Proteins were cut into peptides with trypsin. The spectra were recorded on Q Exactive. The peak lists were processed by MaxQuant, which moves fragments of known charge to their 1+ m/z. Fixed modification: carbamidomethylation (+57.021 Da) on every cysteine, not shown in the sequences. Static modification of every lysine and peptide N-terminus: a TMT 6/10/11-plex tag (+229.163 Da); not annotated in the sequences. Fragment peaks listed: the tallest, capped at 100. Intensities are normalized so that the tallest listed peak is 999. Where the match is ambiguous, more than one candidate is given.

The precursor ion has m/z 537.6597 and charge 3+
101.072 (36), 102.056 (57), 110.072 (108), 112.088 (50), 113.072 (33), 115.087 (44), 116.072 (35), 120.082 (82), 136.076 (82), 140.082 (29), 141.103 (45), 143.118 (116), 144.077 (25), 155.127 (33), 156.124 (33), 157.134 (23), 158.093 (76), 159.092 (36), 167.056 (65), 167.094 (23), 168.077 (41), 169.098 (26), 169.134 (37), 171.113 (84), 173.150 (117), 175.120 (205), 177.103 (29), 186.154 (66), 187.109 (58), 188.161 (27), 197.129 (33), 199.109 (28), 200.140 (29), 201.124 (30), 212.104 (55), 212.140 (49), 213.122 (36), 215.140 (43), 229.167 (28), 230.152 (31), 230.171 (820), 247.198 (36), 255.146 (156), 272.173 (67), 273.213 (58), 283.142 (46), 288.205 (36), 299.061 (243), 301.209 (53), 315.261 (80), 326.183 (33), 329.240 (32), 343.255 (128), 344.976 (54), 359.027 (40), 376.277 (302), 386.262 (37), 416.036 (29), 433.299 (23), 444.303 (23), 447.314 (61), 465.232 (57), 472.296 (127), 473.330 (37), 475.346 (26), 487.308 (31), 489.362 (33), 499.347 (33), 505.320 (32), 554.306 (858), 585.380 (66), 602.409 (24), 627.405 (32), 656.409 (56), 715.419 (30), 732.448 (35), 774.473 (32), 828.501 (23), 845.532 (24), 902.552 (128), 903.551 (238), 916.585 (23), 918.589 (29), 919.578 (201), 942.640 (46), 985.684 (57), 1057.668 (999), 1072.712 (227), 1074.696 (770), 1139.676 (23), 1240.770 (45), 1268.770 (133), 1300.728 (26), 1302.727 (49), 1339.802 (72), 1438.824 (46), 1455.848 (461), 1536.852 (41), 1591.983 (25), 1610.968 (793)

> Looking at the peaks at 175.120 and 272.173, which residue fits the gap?
Gap 97.053: proline (P), residue mass 97.053.

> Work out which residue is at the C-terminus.
Arginine (R).

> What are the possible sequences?
LEIKDPNAPR 0.99

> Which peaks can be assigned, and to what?
102.06: imm. E, 112.09: imm. R-NH3, 158.09: y1-NH3, 175.12: y1, 230.17: intact tag, 255.15: y2-NH3, 272.17: y2, 283.14: PNA internal, 315.26: a1, 326.18: y3-NH3, 343.26: b1, 444.30: a2, 472.30: b2, 554.31: y5, 585.38: b3, 715.42: EIKD internal, 942.64: b4, 1057.67: b5, 1139.68: y8, 1240.77: a7, 1268.77: b7, 1339.80: b8, 1610.97: p